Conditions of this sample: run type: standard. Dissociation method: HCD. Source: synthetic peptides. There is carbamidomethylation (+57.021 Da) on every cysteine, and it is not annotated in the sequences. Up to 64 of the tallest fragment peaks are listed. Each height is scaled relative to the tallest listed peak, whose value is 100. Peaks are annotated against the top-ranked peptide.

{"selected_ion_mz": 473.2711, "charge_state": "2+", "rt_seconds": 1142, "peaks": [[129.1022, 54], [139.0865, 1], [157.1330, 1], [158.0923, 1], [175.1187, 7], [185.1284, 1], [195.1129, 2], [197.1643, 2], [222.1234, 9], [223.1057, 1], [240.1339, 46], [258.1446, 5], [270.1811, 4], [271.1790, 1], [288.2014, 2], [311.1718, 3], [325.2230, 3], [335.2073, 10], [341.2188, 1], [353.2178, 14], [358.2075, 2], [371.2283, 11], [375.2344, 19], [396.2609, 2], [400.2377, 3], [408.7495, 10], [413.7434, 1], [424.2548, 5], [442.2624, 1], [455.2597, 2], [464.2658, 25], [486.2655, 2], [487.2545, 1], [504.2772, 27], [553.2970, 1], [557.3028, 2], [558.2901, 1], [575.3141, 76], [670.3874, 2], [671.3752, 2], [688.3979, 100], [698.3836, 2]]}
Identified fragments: 157.1330 (internal-LA-CO) | 158.0923 (y1-NH3) | 175.1187 (y1) | 185.1284 (internal-LA) | 240.1339 (b2-H2O) | 258.1446 (b2) | 271.1790 (y2-NH3) | 288.2014 (y2) | 353.2178 (b3-H2O) | 358.2075 (y3-NH3) | 371.2283 (b3) | 375.2344 (y3) | 400.2377 (y7-NH3++) | 408.7495 (y7++) | 424.2548 (b4-H2O) | 442.2624 (b4) | 464.2658 (parent-H2O++) | 486.2655 (y4-H2O) | 487.2545 (y4-NH3) | 504.2772 (y4) | 553.2970 (b5-H2O) | 557.3028 (y5-H2O) | 558.2901 (y5-NH3) | 575.3141 (y5) | 670.3874 (y6-H2O) | 671.3752 (y6-NH3) | 688.3979 (y6)
Proposed peptides: {"EKLAESLR": "99%"}
Elemental formula: C40H72N12O14 | Theoretical neutral mass: 944.5291 Da | Precursor error: -1.5 ppm | Observed mass: 944.528 Da | Residues whose order the peaks leave open: none